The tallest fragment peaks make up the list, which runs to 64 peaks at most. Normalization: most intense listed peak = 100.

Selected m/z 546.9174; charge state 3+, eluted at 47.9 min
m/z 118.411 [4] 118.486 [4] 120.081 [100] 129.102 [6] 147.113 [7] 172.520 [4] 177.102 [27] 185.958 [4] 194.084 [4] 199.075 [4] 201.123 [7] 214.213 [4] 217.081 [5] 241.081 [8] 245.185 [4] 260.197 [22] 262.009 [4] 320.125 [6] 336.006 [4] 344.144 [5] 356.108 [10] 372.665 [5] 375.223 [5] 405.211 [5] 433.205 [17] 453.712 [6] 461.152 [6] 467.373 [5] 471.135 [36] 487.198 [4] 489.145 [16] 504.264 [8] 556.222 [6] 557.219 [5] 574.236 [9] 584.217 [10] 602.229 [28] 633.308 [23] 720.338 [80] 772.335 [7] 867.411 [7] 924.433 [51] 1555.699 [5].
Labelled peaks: 120.081 immonium F | 129.102 y1-H2O | 147.113 y1 | 217.081 internal SE | 241.081 b2-H2O | 260.197 y2 | 344.144 internal DDL | 356.108 b3-H2O | 375.223 y3 | 405.211 internal LGFS | 453.712 y8-H2O++ | 461.152 a4 | 471.135 b4-H2O | 489.145 b4 | 504.264 y4 | 574.236 a5 | 584.217 b5-H2O | 602.229 b5 | 633.308 y5 | 720.338 y6 | 772.335 b7 | 867.411 y7 | 924.433 y8
Best match: EEDDLLGFSEEDLK
Match probability: 99%
Modifications: none
Bond coverage: 10 of 13
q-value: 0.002
Neutral mass: 1637.730 Da
Order not fixed by the main ion series: E1-D4

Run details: Bottom-up proteomic characterization of crude venom from the Amazonian scorpion Tityus metuendus, part of a comparison of venoms from three Amazonian scorpion species with Tityus serrulatus as reference. This dataset holds a single run of T. metuendus venom digested with the multi-enzymatic limited digestion (MELD) protocol. MS2 fragmentation method: HCD.